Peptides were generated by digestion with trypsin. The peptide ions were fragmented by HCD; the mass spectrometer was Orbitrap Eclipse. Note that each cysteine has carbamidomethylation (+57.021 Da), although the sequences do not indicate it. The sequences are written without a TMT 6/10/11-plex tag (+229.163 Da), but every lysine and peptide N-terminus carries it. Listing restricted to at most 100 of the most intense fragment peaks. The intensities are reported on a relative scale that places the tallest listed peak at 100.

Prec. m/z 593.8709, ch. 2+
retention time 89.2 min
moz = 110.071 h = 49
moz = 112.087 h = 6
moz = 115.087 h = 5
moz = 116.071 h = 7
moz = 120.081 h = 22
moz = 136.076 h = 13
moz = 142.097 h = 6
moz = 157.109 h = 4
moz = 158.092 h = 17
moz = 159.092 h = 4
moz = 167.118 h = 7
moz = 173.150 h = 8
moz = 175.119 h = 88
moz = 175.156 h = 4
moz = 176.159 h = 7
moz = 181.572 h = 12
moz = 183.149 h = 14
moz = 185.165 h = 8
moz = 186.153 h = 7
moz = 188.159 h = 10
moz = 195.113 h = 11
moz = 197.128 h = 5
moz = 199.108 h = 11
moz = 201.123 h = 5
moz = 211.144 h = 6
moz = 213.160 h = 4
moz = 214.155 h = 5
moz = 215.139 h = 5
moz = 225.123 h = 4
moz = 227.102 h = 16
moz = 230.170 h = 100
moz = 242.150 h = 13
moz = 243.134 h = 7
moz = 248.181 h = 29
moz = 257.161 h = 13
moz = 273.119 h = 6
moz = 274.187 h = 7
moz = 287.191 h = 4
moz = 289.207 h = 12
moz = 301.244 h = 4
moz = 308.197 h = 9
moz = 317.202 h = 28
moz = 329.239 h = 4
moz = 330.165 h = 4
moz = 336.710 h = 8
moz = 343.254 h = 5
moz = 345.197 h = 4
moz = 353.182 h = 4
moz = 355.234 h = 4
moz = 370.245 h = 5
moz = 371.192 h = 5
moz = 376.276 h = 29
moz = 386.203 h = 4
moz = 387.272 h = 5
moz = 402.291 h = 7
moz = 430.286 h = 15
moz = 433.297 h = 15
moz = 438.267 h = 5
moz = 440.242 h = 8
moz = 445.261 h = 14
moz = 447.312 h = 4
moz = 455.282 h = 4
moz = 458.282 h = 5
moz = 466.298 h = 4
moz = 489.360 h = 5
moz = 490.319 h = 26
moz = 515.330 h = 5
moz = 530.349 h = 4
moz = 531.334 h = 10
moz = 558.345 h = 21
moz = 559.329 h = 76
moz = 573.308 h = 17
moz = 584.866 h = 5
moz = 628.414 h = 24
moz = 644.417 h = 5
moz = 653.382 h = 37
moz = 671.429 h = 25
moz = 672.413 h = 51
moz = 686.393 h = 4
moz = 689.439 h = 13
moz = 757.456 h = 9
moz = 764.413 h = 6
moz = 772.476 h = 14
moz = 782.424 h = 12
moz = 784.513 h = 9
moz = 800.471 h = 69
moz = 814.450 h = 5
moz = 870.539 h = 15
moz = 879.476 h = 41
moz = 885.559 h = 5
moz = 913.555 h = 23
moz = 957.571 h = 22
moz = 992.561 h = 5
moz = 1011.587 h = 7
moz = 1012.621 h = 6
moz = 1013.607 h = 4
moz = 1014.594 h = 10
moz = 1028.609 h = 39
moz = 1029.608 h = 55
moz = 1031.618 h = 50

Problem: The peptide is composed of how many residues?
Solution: The peptide is 8 residues long.

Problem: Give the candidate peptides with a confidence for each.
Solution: SIELQLVR
Confidence: 0.99

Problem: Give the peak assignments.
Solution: y1 (175.119), y2 (274.187), y3 (387.272), y4 (515.330), y5 (628.414), y6 (757.456), y7 (870.539), b1 (317.202), b2 (430.286), b3 (559.329), b4 (672.413), b5 (800.471), b6 (913.555), b7 (1012.621), y1-H2O (157.109), y1-NH3 (158.092), y2-NH3 (257.161), y3-NH3 (370.245), a1 (289.207), a2 (402.291), a3 (531.334), a4 (644.417), a5 (772.476), a6 (885.559), parent-H2O 2+ (584.866), internal ELQ-H2O (353.182), internal LQL (355.234), internal ELQ (371.192), imm R-NH3 (112.087), tag ion (230.170)